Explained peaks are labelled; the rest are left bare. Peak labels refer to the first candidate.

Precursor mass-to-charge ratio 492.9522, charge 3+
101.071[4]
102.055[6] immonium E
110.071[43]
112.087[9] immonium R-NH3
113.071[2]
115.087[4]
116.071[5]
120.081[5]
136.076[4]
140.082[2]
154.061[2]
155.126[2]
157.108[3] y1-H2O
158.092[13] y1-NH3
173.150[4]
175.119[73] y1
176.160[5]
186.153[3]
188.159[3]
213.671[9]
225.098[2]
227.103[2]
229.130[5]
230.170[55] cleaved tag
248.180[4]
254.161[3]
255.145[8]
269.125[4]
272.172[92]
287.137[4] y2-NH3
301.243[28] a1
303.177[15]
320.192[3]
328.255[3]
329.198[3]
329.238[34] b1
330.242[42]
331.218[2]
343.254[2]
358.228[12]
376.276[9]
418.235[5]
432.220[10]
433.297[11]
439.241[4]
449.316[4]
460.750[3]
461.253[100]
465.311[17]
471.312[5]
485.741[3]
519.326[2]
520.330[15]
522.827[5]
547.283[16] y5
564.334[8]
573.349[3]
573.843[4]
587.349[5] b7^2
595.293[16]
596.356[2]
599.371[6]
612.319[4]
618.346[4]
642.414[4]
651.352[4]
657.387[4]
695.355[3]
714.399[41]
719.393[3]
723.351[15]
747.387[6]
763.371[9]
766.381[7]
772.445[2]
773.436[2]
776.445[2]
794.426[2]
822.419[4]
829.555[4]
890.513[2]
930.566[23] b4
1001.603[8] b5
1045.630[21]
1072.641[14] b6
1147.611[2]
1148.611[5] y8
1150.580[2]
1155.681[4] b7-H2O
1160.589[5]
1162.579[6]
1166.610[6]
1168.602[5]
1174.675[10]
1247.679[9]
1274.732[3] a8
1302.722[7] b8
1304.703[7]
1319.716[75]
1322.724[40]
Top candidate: (+229.16)-VEK(+229.16)DAATER (confidence 0.98)
Matched intensity: 27%
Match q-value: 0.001
Protein: Periplakin (PPL, O60437)
Protein positions: 1120-1128

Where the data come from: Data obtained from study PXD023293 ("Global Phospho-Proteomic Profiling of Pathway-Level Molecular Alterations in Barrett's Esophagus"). This sample is of Homo sapiens origin. Recorded for this sample: material: esophageal biopsy; multiplexed: Barrett's esophagus, paired adjacent normal and non-Barrett's control biopsies. Digested with trypsin. Instrument | Q Exactive HF-X. Note that fragments of known charge are reported as if singly charged.